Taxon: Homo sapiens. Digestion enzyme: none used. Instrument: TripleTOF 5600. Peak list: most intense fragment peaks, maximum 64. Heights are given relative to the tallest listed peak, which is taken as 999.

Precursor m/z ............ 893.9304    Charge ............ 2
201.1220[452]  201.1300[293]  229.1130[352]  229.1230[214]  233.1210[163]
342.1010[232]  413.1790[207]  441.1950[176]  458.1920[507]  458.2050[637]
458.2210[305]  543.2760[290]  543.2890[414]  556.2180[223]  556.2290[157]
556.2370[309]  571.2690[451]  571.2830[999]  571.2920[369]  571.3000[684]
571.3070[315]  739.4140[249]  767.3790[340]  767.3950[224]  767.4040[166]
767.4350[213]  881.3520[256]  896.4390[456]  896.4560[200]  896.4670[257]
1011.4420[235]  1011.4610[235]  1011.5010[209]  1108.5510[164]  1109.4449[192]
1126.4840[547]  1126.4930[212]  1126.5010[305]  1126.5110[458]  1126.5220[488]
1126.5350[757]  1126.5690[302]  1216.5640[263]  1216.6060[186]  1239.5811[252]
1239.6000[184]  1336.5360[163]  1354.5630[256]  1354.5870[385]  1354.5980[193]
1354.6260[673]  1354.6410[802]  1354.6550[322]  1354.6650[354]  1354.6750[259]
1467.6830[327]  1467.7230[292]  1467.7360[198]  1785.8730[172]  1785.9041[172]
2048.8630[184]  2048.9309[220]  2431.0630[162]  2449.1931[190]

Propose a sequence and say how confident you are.
RDGELPVEDDIDLSDV, probability 99%

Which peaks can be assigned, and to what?
233.12 y_2
441.20 int PVED
458.21 b_4
543.29 a_5
556.23 int PVEDD
571.28 b_5
739.41 a_7
767.40 b_7
896.44 b_8
1011.46 b_9
1109.44 b_10-NH3
1126.50 b_10
1216.56 y_11
1239.58 b_11
1354.63 b_12
1467.68 b_13

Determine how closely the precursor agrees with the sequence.
m/z calculated: 893.9207. Resulting error: +10.8 ppm.

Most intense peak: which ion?
m/z 571.2830 corresponds to b_5, i.e. the first 5 residues (RDGEL), charge 1+.